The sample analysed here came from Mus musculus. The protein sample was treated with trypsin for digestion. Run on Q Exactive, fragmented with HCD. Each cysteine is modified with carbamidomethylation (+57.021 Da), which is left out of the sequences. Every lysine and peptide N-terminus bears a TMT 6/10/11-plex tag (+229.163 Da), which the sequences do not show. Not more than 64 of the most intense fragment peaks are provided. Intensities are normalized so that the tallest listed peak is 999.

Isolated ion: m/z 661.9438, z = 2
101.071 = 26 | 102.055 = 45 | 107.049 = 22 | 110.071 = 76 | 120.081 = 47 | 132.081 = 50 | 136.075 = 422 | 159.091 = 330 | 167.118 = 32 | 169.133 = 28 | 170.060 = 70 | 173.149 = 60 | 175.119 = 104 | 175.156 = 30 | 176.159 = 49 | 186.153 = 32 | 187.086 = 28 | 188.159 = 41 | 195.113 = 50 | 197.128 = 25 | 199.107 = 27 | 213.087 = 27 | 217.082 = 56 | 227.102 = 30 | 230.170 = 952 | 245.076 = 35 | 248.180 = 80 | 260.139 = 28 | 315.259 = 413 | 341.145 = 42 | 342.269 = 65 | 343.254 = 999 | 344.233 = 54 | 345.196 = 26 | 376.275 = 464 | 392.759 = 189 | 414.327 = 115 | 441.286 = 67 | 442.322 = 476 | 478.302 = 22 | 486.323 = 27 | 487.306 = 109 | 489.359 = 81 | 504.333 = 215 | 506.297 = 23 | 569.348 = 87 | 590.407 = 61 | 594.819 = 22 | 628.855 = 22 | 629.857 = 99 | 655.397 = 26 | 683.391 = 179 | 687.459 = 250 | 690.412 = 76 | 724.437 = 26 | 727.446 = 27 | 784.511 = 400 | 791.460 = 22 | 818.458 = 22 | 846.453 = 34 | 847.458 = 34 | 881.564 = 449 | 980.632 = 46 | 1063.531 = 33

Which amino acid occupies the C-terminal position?
Lysine, K.

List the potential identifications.
IVPPPTLK - 99%

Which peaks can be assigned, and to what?
- internal PP-28, 167.12
- internal VP-28, 169.13
- internal PP, 195.11
- internal VP, 197.13
- internal PT, 199.11
- cleaved tag, 230.17
- a1, 315.26
- b1, 343.25
- y4^2, 344.23
- y1, 376.28
- y5^2, 392.76
- a2, 414.33
- y6^2, 441.29
- b2, 442.32
- y2, 489.36
- internal PPPTL, 506.30
- y3, 590.41
- y4, 687.46
- y5, 784.51
- y6, 881.56
- y7, 980.63
Probable co-eluting peptide: LPENYTDETWQK/3 at m/z 661.35, with y2 504.33, b3 569.35, b4 683.39, y3 690.41, y4 791.46, b5 846.45